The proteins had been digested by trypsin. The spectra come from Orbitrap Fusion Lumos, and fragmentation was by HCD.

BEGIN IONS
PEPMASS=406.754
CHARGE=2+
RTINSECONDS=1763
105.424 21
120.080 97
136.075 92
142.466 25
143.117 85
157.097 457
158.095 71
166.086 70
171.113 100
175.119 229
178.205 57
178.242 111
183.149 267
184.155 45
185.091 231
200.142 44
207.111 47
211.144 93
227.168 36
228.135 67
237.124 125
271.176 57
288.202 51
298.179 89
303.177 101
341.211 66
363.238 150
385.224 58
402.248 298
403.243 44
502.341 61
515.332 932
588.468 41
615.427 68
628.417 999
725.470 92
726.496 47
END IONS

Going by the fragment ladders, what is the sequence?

Precursor: m/z 406.754; charge: 2+; neutral mass: 811.493 Da.

y series (read from the C-terminus; start 19.018, water plus a proton):
y1 175.119: +156.101 = R
y2 288.202: +113.083 = L/I
y3 402.248: +114.046 = N
y4 515.332: +113.084 = L/I
y5 628.417: +113.085 = L/I
y6 725.470: +97.053 = P
Gap from the last y ion to MH+: 87.03 = S

b series | from N-terminus | start H+ (1.007):
b2 185.091: +184.084 = possibly P + S (order not shown)
b3 298.179: +113.088 = L/I

The match is SPLLNIR (calculated mass 811.492 Da). The steps do not tell L from I, so the letters chosen there are not shown by the ladders.

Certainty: very strong
Matched peaks:
628.417  y5
515.332  y4
157.097  a2
402.248  y3
183.149  int PL-28
185.091  b2
175.119  y1
363.238  y6^2
211.144  int PL
725.470  y6
298.179  b3
158.095  y1-17
228.135  int LN
385.224  y3-17
271.176  y2-17
288.202  y2
200.142  int LN-28